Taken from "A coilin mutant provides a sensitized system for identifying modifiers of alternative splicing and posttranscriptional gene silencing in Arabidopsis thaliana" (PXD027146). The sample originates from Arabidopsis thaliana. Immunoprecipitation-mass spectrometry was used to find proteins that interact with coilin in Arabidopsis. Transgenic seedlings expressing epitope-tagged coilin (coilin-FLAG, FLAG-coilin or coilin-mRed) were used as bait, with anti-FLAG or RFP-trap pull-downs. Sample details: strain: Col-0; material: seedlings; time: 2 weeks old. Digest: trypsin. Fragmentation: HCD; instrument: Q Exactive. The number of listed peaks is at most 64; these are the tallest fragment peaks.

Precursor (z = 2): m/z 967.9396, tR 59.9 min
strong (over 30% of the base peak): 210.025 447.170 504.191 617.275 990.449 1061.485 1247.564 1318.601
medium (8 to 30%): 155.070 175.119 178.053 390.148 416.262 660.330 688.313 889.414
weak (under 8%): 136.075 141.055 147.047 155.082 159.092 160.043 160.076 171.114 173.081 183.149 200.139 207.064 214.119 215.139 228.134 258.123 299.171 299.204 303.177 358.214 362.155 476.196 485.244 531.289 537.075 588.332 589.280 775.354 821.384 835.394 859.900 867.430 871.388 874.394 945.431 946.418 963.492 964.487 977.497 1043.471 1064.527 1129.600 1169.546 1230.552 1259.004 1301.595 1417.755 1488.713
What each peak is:
y1 175.12
y2 303.18
y3 416.26
y4 531.29
y5 660.33
y6 775.35
y8 990.45
y9 1061.49
y10 1247.56
y11 1318.60
y13 1488.71
b3 390.15
b4 447.17
b5 504.19
b6 617.28
b7 688.31
b8 874.39
b9 945.43
y7-H2O 871.39
y9-H2O 1043.47
a3 362.16
a5 476.20
a6 589.28
internal-GL 171.11
internal-VGG 214.12
internal-GGL 228.13
internal-AW 258.12
internal-GGLA 299.17
imm. W 159.09
Candidates:
1. C[+39.9949]FVGGLAWATNDEDLQR	likely, 70%
Neutral mass: 1933.865 Da